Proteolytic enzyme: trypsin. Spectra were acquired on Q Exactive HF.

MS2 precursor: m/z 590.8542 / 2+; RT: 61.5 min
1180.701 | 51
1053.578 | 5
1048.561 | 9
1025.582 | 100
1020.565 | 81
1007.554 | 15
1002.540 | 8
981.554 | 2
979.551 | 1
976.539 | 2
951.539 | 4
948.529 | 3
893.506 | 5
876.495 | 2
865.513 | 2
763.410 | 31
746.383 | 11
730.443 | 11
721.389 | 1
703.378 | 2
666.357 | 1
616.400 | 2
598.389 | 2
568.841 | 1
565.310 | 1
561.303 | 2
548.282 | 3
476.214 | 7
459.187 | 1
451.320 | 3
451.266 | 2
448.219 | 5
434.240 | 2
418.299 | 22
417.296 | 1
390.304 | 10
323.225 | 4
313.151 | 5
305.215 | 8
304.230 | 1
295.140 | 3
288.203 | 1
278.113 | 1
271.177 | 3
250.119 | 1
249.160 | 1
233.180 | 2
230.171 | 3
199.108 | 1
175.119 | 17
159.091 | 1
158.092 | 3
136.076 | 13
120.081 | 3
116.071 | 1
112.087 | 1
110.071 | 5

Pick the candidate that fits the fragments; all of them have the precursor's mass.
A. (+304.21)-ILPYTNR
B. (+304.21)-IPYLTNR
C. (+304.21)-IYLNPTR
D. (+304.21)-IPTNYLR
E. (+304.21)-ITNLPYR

D = (+304.21)-IPTNYLR. Matched b and y ions by option: 3 for A, 4 for B, 3 for C, 10 for D and 3 for E.

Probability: 0.99
Fragment annotation: 175.119 y1 | 288.203 y2 | 451.266 y3 | 565.310 y4 | 666.357 y5 | 763.410 y6 | 418.299 b1 | 616.400 b3 | 730.443 b4 | 893.506 b5 | 158.092 y1-NH3 | 271.177 y2-NH3 | 434.240 y3-NH3 | 548.282 y4-NH3 | 746.383 y6-NH3 | 598.389 b3-H2O | 390.304 a1 | 865.513 a5 | 1180.701 precursor | 295.140 internal PTN-H2O | 313.151 internal PTN | 476.214 internal PTNY | 112.087 imm(R-NH3) | 136.076 imm(Y) | 305.215 intact tag